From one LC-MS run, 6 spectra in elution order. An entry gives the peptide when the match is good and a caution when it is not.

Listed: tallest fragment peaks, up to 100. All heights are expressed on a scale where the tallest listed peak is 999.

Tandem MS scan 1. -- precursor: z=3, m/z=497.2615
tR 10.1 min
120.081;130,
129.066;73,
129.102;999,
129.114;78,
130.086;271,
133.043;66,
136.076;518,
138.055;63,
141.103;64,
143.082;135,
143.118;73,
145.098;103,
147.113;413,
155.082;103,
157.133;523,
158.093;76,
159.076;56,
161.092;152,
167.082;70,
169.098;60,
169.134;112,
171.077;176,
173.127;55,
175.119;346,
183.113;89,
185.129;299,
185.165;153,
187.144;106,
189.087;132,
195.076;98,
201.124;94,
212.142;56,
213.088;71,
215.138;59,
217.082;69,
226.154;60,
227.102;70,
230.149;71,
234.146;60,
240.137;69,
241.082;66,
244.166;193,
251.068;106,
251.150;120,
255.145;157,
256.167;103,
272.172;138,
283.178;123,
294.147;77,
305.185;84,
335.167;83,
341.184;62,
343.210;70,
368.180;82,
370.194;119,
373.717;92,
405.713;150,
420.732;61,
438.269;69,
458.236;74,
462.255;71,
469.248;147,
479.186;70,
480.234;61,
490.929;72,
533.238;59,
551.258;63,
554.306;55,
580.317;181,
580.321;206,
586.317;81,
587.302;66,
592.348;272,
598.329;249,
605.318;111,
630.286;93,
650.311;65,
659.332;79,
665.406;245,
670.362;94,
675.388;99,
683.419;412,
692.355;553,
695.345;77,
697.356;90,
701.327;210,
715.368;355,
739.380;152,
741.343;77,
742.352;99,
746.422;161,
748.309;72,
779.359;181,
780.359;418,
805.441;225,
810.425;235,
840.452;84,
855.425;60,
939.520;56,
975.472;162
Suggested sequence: RKPDTIEVQ[Deamidated]QM[Oxidation]K (prob. 35%); or RKPDTIEVQQ[Deamidated]M[Oxidation]K (prob. 35%)
Observed mass: 1488.763 Da
Annotated peaks, taking the likeliest candidate: 129.10 y1-H2O | 147.11 y1 | 130.09 y1-NH3 | 598.33 b5 | 580.32 b5-H2O | 779.36 y6 | 975.47 y8-H2O | 840.45 b7 | 586.32 y5-CH4SO | 129.11 a1 | 294.15 y2 | 230.15 y2-CH4SO | 240.14 b4-H2O(2+) | 650.31 y5 | 551.26 y4 | 420.73 b7(2+) | 533.24 y4-H2O | 939.52 b8

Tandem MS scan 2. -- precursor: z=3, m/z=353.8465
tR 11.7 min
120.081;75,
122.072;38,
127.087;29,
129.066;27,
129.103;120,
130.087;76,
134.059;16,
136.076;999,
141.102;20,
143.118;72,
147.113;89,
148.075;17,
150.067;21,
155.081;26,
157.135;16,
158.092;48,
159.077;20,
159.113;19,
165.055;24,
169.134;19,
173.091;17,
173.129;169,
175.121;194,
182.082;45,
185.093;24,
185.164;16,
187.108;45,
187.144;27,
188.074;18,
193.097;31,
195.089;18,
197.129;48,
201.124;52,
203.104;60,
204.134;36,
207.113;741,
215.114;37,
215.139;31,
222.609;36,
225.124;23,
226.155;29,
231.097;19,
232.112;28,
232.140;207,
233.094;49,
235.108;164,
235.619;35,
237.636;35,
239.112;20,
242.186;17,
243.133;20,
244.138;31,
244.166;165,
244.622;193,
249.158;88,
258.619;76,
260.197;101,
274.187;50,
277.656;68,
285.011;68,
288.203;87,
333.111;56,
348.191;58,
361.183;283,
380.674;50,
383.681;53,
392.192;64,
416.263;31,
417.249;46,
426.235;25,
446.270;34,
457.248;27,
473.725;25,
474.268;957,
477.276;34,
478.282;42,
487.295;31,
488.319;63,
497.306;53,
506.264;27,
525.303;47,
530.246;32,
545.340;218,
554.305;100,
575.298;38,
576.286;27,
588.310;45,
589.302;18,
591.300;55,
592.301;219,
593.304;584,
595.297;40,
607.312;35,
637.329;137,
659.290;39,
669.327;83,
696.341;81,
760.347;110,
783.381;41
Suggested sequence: LYNN[Deamidated]HEIR (prob. 80%); or LYN[Deamidated]NHEIR (prob. 15%)
Source protein: Heterogeneous nuclear ribonucleoprotein Q (SYNCRIP, O60506); Observed mass: 1058.518 Da
Annotated peaks, taking the likeliest candidate: 136.08 imm. Y | 175.12 y1 | 554.31 y4 | 249.16 a2 | 288.20 y2 | 669.33 y5 | 277.66 y4(2+) | 392.19 y6(2+) | 383.68 y6-NH3(2+) | 158.09 y1-NH3 | 417.25 y3 | 783.38 y6 | 473.73 y7(2+)

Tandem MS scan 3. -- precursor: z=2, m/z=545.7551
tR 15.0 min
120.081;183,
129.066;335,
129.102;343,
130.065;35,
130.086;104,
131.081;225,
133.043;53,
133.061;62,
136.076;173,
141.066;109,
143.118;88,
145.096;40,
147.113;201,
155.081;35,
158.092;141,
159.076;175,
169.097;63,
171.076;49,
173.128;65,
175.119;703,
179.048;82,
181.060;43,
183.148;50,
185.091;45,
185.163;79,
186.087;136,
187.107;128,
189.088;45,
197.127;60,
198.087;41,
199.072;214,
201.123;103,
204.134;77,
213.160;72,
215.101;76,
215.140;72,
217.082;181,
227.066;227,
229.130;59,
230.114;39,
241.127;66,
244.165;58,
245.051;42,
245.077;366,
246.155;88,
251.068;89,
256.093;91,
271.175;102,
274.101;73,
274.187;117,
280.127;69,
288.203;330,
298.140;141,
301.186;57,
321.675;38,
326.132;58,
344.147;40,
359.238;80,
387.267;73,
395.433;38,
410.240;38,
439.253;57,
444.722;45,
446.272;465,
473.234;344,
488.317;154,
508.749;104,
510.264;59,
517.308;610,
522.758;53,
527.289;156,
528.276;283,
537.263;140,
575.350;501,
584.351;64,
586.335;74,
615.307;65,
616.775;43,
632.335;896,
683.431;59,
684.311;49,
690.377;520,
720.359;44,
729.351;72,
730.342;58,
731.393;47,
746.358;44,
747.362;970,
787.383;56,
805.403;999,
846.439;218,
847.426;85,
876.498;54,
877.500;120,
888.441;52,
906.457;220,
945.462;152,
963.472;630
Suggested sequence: Q[Deamidated]DVDN[Deamidated]ASLAR (prob. 98%)
Source protein: Vimentin (VIM, P08670); Observed mass: 1089.496 Da
Annotated peaks: 747.36 y7 | 632.34 y6 | 175.12 y1 | 517.31 y5 | 446.27 y4 | 245.08 b2 | 227.07 b2-H2O | 846.44 y8 | 217.08 a2 | 158.09 y1-NH3 | 256.09 int. N[Deamidated]AS-H2O | 246.16 y2 | 359.24 y3 | 274.10 int. N[Deamidated]AS | 729.35 y7-H2O | 615.31 y6-NH3 | 229.13 y2-NH3 | 326.13 b3-H2O | 730.34 y7-NH3 | 344.15 b3

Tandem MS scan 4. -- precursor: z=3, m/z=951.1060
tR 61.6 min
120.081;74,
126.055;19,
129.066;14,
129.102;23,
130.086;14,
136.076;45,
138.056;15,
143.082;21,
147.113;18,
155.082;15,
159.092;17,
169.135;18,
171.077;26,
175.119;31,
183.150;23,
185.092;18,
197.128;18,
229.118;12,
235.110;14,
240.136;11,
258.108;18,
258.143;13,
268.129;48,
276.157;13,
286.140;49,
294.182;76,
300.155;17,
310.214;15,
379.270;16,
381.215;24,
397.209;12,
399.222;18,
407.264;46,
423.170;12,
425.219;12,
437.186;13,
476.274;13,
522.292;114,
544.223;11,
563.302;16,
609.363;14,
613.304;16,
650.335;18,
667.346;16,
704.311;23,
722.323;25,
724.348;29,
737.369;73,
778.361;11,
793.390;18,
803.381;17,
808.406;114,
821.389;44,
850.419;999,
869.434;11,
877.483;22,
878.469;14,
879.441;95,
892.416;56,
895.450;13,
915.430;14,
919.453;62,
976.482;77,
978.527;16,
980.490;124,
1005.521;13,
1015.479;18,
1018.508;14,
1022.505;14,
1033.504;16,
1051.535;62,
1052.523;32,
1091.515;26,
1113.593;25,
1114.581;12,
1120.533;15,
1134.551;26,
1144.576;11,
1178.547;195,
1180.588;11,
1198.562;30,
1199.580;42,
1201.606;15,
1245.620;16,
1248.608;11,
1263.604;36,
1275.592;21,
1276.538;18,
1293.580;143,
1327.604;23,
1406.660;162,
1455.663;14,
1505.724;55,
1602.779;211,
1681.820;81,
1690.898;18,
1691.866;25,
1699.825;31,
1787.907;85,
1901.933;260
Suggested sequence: EK[Formyl]LC[Carbamidomethyl]YVALDFEQEM[Oxidation]ATAASSSSLEK (prob. 60%); or [Formyl]-EKLC[Carbamidomethyl]YVALDFEQEM[Oxidation]ATAASSSSLEK (prob. 30%)
Observed mass: 2850.296 Da
Annotated peaks, taking the likeliest candidate: 980.49 y10 | 808.41 y8 | 879.44 y9 | 120.08 imm. F | 737.37 y7 | 1051.54 y11 | 892.42 b7 | 286.14 b2 | 268.13 b2-H2O | 136.08 imm. Y | 821.39 b6 | 1263.60 y13-CH4SO | 1198.56 y12 | 722.32 b5 | 381.22 b3-H2O | 129.10 y1-H2O | 1327.60 y13 | 704.31 b5-H2O | 399.22 b3 | 147.11 y1 | 793.39 a6 | 650.34 y6 | 803.38 b6-H2O | 300.16 int. ALD | 1033.50 y11-H2O | 563.30 y5 | 1120.53 b9 | 1455.66 y14 | 130.09 y1-NH3 | 476.27 y4 | 276.16 y2 | 258.14 a2 | 437.19 int. LC[Carbamidomethyl]Y | 1005.52 b8 | 423.17 int. C[Carbamidomethyl]YV

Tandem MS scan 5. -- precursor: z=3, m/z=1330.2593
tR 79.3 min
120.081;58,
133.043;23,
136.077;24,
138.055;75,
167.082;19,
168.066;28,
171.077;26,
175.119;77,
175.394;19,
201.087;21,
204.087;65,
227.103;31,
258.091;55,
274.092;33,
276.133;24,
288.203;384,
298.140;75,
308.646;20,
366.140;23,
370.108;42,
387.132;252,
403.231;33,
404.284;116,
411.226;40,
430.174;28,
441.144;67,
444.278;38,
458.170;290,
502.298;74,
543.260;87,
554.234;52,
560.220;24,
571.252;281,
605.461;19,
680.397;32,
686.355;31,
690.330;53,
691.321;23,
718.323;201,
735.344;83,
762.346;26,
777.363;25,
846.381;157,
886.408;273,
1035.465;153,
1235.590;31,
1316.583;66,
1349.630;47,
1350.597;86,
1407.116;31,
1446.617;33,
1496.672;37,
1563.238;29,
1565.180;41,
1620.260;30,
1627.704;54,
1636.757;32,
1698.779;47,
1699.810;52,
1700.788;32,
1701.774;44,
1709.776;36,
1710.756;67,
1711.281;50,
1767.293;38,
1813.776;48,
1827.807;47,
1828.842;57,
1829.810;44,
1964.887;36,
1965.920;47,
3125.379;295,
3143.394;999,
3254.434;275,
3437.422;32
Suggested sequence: unassigned
Observed mass: 3987.756 Da

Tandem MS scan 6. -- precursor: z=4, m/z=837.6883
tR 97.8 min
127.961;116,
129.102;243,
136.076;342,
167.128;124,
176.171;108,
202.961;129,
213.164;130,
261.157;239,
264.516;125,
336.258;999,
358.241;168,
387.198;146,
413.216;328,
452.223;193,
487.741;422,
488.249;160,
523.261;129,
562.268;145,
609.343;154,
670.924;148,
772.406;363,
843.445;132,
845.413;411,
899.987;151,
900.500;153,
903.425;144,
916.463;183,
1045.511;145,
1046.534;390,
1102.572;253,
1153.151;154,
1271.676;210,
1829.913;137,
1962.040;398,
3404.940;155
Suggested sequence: [Carbamidomethyl]-VGAGAPVYMAAVLEYLTAEILELAGNAARDNK (prob. 35%)
Observed mass: 3346.724 Da
Annotated peaks: 845.41 y8 | 1962.04 y18 | 772.41 b8 | 136.08 imm. Y | 413.22 b5 | 1102.57 y20(2+) | 129.10 a1 | 261.16 y2 | 1271.68 y12 | 916.46 y9 | 609.34 b7 | 899.99 y17(2+) | 562.27 int. PVYMA | 1045.51 b11 | 843.45 y16(2+)

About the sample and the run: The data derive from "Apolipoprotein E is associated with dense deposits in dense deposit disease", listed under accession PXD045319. The analysed material came from Homo sapiens. The digesting enzyme was trypsin.